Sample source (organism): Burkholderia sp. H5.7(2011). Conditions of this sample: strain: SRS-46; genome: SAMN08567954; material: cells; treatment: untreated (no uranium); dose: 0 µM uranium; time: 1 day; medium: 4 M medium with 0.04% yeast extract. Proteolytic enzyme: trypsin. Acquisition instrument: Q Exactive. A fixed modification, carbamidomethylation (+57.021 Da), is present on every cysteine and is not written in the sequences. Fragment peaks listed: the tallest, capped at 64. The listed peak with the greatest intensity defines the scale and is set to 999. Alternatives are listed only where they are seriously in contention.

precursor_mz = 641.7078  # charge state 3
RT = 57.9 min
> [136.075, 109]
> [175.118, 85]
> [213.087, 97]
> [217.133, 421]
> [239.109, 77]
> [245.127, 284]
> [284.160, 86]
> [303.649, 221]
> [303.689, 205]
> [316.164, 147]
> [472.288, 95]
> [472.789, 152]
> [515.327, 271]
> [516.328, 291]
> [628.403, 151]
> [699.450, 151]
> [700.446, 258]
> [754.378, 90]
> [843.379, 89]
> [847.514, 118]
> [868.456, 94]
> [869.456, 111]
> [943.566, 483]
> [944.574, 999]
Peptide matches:
  ETQQGPLLIPFAIGLIGR | fairly confident, 90%
Modifications: none
Calculated mass: 1922.0989 Da
Precursor mass error: +1.4 ppm
Cleavages seen: 5 of 17
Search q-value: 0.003
Observed mass: 1922.102 Da
Order taken from the database: E1-I9, P10-F11, G14-G17
Peaks accounted for:
y1 175.118
b2-H2O 213.087
int(PFA) 316.164
y9++ 472.288
y5 515.327
y6 628.403
y7 699.450
y9 943.566